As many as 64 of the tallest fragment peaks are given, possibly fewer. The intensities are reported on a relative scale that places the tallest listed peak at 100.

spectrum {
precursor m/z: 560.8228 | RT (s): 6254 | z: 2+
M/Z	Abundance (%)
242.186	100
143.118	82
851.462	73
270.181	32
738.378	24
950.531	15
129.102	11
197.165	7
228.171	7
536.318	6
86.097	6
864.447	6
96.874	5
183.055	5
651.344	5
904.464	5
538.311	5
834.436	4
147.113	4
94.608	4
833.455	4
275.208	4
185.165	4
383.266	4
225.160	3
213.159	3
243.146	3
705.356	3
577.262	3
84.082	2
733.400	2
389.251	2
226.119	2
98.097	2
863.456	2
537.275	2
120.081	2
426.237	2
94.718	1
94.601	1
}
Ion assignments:
- y1 +K, 147.113
- y2 +K, 275.208
- y3 +N, 389.251
- y4 +F, 536.318
- y5 +D, 651.344
- y6 +S, 738.378
- y7 +L, 851.462
- y7(2+), 426.237
- y8 +V, 950.531
- b2 +(cam)-LV, 270.181
- b3 +L, 383.266
- y1-H2O, 129.102
- y7-H2O, 833.455
- y7-NH3, 834.436
- a1, 143.118
- a2, 242.186
- int(VL-CO), 185.165
- int(VL), 213.159
- int(NK), 243.146
- immonium K-NH3, 84.082
- immonium L/I, 86.097
- immonium F, 120.081
Hits:
* (cam)-LVLSDFNKK (prob. 0.80)

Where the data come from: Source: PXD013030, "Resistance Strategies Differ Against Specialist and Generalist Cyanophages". The digestion used trypsin. Instrument: Q Exactive (fragmentation by HCD).